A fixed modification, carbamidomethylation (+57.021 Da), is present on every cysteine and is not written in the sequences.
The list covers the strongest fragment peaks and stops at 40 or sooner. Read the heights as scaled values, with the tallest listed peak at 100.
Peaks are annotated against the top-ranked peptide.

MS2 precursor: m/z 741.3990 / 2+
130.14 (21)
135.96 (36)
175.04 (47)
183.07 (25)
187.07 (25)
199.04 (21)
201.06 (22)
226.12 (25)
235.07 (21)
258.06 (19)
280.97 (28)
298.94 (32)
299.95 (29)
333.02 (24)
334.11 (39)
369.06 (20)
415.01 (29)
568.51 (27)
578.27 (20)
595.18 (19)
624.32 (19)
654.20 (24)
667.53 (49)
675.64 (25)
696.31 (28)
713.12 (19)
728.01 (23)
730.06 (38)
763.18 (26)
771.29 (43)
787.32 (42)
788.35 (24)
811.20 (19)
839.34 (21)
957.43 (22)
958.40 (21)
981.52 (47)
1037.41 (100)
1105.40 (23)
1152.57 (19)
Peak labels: 175.04 is y1+ +R, 624.32 is y5+, 787.32 is y6+ +Y, 957.43 is y8+ +GL, 1152.57 is b10-H2O+, 187.07 is a2+, 135.96 is Imm-Y, 788.35 is y6+ isotope
Suggested sequence: LTYFGLYALQHR, probability 0.90
Modified residues: none; Monoisotopic mass: 1480.7827 Da; Error: +0.5 ppm; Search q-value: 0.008; Organism: Trichodesmium erythraeum; Measured neutral mass: 1480.783 Da

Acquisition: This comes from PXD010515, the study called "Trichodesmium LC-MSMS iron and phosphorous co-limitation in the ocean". Organism of origin: Trichodesmium erythraeum IMS101. Recorded for this sample: strain: IMS101. Protease used: trypsin. Spectra were acquired on Orbitrap Fusion. The fragment scans are low resolution (about ±0.5 m/z).